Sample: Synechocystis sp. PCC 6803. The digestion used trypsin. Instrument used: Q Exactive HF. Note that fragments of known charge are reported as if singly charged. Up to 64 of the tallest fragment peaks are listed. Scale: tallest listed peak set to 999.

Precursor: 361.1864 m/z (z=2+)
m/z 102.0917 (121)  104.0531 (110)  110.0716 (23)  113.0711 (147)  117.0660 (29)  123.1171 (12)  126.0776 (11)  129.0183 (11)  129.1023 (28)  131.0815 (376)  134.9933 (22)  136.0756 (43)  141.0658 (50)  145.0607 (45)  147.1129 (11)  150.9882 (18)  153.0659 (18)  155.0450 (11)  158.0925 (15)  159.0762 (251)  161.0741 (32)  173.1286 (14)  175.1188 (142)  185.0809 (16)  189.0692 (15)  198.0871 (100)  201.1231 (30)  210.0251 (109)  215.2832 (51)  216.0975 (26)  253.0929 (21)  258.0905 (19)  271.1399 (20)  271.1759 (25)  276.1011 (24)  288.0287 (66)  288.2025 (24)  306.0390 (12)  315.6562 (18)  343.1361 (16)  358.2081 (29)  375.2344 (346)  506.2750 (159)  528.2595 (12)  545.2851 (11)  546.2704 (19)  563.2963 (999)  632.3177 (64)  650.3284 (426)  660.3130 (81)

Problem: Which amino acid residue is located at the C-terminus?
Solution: The residue is arginine (R).

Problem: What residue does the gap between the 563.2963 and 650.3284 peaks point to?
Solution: The match is serine (S): gap 87.0321, residue mass 87.0320.

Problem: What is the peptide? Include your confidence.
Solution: ASGMSIR
Chance of being right: 99%

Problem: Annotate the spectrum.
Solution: imm. M at 104.05 | int(SG-CO) at 117.07 | a2 at 131.08 | b2-H2O at 141.07 | int(SG) at 145.06 | y1-NH3 at 158.09 | b2 at 159.08 | int(GM-CO) at 161.07 | int(SI-CO) at 173.13 | y1 at 175.12 | int(GM) at 189.07 | b3-H2O at 198.09 | int(SI) at 201.12 | b3 at 216.10 | int(SGM-H2O) at 258.09 | y2-NH3 at 271.18 | int(SGM) at 276.10 | y2 at 288.20 | y3-NH3 at 358.21 | y3 at 375.23 | y4 at 506.28 | y5-H2O at 545.29 | y5-NH3 at 546.27 | y5 at 563.30 | y6-H2O at 632.32 | y6 at 650.33

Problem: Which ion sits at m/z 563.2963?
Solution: m/z 563.2963 is labelled y5, which refers to the last 5 residues (GMSIR), charge 1+.

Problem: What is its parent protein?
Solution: Large ribosomal subunit protein uL14 (rplN, P73310), residues 72 to 78.

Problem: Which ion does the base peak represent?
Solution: The signal at m/z 563.2963 corresponds to y5, namely the last 5 residues (GMSIR), charge 1+.